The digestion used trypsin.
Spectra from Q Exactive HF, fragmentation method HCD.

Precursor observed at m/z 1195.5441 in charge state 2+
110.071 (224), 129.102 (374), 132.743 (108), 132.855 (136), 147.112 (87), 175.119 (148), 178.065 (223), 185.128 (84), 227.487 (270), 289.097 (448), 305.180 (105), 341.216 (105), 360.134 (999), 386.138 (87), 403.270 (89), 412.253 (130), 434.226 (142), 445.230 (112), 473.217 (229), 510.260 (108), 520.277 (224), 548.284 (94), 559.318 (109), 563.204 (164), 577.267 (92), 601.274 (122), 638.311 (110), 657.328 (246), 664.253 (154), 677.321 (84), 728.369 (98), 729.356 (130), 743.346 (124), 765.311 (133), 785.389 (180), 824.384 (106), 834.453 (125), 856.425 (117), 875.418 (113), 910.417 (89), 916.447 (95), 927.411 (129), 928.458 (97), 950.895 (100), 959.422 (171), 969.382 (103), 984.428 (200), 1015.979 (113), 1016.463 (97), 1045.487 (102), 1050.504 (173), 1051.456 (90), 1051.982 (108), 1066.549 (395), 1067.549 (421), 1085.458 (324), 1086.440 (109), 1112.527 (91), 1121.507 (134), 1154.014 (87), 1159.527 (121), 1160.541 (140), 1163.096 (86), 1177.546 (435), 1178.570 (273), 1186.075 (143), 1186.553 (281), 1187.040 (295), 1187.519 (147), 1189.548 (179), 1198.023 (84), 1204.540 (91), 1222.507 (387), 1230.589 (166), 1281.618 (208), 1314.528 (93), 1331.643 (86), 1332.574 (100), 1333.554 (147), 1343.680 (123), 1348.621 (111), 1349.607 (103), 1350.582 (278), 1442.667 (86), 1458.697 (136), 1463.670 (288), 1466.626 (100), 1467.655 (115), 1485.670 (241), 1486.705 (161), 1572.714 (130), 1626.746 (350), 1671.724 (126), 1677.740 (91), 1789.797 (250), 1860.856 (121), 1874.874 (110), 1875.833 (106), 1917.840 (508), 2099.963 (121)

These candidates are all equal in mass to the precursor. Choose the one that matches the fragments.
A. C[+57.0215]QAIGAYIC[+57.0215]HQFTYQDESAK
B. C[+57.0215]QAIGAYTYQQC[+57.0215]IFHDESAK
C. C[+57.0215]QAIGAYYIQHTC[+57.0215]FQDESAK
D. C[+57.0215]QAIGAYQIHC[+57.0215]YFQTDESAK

Answer: C, C[+57.0215]QAIGAYYIQHTC[+57.0215]FQDESAK.

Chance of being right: 0.90
Peak assignments:
* 147.112 = y1
* 305.180 = y3
* 434.226 = y4
* 677.321 = y6
* 824.384 = y7
* 984.428 = y8
* 1085.458 = y9
* 1222.507 = y10
* 1350.582 = y11
* 1463.670 = y12
* 1626.746 = y13
* 1789.797 = y14
* 1860.856 = y15
* 1917.840 = y16
* 959.422 = y16 2+
* 1015.979 = y17 2+
* 289.097 = b2
* 360.134 = b3
* 473.217 = b4
* 601.274 = b6
* 927.411 = b8
* 129.102 = y1-H2O
* 1332.574 = y11-H2O
* 1333.554 = y11-NH3
* 950.895 = y16-NH3 2+
* 1187.040 = prec-NH3 2+
* 110.071 = imm H